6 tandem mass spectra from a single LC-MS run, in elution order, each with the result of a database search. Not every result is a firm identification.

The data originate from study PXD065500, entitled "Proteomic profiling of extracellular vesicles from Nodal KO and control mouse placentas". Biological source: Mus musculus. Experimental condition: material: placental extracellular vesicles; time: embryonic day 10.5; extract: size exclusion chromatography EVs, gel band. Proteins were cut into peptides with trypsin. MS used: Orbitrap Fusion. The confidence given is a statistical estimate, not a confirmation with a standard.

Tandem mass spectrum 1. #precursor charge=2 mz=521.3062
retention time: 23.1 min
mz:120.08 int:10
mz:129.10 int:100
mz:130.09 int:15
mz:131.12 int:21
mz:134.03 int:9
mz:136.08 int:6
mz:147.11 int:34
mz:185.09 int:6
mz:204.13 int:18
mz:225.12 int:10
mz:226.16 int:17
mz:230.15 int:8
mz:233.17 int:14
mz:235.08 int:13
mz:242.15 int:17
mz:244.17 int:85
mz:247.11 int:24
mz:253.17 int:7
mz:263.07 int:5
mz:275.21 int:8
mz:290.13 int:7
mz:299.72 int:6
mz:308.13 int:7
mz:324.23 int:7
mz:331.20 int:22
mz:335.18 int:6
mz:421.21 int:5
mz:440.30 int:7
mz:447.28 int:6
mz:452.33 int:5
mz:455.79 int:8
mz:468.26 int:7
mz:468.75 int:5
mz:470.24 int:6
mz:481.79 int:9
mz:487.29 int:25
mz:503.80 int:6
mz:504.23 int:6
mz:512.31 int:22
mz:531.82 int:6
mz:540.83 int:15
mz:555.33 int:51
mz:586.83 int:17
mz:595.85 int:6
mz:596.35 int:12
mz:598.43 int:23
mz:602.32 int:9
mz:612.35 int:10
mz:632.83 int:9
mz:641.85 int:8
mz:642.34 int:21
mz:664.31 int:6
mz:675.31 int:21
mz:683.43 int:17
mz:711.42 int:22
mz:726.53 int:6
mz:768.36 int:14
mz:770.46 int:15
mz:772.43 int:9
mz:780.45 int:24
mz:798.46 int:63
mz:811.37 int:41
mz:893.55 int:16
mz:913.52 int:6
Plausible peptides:
1) KDSVSLHKK (90%)
Bonds covered: 4 of 8 | Species: Mus musculus | Neutral mass: 1040.598 Da
Assignments: y1-H2O 129.10 | y7 798.46 | y1 147.11 | y7-H2O 780.45 | prec-H2O 2+ 512.31 | y1-NH3 130.09 | b6-H2O 612.35 | y2 275.21 | y8 913.52

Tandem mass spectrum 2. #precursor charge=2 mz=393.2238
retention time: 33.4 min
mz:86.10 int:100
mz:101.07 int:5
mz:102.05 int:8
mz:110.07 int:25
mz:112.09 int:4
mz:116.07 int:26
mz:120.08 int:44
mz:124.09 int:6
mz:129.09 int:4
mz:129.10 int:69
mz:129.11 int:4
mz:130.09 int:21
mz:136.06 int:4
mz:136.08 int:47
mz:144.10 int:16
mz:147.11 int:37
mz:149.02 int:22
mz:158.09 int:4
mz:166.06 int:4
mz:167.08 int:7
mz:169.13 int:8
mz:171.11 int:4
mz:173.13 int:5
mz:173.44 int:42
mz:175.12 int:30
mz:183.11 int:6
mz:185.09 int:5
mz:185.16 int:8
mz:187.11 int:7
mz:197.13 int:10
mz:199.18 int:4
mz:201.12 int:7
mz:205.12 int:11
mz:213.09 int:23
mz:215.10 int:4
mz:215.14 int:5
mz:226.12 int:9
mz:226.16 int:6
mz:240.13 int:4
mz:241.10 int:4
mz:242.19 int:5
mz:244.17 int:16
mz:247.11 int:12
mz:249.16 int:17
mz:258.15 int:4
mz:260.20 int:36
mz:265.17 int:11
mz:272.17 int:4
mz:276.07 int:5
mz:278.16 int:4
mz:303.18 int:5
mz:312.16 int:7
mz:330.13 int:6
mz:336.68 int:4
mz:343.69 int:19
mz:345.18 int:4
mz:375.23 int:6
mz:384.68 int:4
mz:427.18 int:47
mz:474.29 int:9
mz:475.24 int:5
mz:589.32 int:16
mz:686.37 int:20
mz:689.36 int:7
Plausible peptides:
1) VPDVDIK (90%)
Bonds covered: 5 of 6 | Species: Mus musculus | Neutral mass: 784.433 Da
Assignments: imm L/I 86.10 | y1-H2O 129.10 | internal PDVD 427.18 | y1 147.11 | y2 260.20 | y1-NH3 130.09 | y6 686.37 | y6 2+ 343.69 | y5 589.32 | b2 197.13 | y4 474.29 | a2 169.13 | b3 312.16 | internal DVD 330.13 | y2-H2O 242.19

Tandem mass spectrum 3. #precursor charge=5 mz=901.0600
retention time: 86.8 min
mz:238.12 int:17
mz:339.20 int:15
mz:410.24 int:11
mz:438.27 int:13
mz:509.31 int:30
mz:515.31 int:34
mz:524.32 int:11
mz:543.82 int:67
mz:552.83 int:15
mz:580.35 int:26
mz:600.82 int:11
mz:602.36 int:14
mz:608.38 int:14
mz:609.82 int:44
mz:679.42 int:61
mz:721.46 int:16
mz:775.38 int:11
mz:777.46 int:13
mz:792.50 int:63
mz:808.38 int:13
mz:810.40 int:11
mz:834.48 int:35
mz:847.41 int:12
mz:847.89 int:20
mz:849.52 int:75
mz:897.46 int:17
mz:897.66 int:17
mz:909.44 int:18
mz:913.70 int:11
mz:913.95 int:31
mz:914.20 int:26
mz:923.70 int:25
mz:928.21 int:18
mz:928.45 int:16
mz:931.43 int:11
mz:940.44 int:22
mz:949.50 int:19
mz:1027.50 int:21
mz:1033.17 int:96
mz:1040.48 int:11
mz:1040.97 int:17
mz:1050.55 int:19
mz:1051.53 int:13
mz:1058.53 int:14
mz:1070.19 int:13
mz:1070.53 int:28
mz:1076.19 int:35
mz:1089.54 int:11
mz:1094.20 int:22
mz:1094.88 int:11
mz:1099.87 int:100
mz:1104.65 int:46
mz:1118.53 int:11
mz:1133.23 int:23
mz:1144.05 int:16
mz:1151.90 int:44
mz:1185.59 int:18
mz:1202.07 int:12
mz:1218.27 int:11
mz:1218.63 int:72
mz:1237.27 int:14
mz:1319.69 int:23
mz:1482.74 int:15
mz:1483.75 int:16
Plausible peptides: unidentified
Neutral mass: 4500.264 Da

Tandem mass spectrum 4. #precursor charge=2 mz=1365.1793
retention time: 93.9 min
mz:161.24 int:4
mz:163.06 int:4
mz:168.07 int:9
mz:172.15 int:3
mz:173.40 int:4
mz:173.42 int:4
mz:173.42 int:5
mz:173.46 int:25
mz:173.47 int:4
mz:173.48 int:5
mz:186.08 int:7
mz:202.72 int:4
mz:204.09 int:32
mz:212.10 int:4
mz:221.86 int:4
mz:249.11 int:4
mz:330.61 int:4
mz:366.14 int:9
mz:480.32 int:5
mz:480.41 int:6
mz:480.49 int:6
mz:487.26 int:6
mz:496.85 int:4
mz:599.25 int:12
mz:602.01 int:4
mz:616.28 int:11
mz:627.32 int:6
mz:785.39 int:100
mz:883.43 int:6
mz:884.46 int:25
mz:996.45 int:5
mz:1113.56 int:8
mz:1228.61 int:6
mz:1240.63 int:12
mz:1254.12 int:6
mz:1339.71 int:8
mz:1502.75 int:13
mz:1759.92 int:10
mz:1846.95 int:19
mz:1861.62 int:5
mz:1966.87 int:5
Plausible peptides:
1) AANPDFPAVSSGIYVQEVVPNSPSQR (90%)
Bonds covered: 9 of 25 | Species: Mus musculus | Neutral mass: 2728.344 Da
Assignments: y7 785.39 | y8 884.46 | y17 1846.95 | y13 1502.75 | b6-NH3 599.25 | y11 1240.63 | b6 616.28 | y16 1759.92 | y12 1339.71 | y4 487.26 | y23-NH3 2+ 1228.61 | b9 883.43 | internal PDFPAV 627.32 | internal NP 212.10

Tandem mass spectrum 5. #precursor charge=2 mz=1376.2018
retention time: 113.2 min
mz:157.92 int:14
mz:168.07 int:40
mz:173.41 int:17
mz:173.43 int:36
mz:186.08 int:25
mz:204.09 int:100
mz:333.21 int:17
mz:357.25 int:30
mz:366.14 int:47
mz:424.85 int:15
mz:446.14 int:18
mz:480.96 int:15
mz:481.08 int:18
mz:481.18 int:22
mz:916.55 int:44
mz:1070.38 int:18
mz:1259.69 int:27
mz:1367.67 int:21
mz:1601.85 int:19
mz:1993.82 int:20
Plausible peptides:
1) IVYTSADGTEINEVEVDPITTFPLK (60%)
Neutral mass: 2750.389 Da
Assignments: y8 916.55 | y3 357.25 | y11 1259.69 | prec-NH3 2+ 1367.67 | y14 1601.85

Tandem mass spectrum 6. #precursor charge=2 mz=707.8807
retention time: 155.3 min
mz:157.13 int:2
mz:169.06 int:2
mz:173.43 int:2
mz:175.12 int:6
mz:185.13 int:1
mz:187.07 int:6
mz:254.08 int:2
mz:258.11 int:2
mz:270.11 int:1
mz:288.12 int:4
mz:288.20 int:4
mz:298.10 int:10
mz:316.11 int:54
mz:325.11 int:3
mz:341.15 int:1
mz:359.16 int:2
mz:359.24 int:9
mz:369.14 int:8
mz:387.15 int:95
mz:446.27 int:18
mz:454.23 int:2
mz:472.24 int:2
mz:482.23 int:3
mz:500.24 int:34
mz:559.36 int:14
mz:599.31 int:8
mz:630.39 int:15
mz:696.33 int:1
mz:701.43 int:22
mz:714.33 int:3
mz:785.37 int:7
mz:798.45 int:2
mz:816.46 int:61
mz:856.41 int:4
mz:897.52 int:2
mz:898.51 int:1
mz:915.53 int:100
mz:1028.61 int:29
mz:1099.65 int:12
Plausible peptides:
1) EQELELLQREK (60%)
Neutral mass: 1413.747 Da
Assignments: y7 915.53 | b3 387.15 | b4 500.24 | y8 1028.61 | b3-H2O 369.14 | b4-H2O 482.23 | y7-H2O 897.52 | a4 472.24 | a3 359.16 | b2 258.11 | y7-H2O isotope 898.51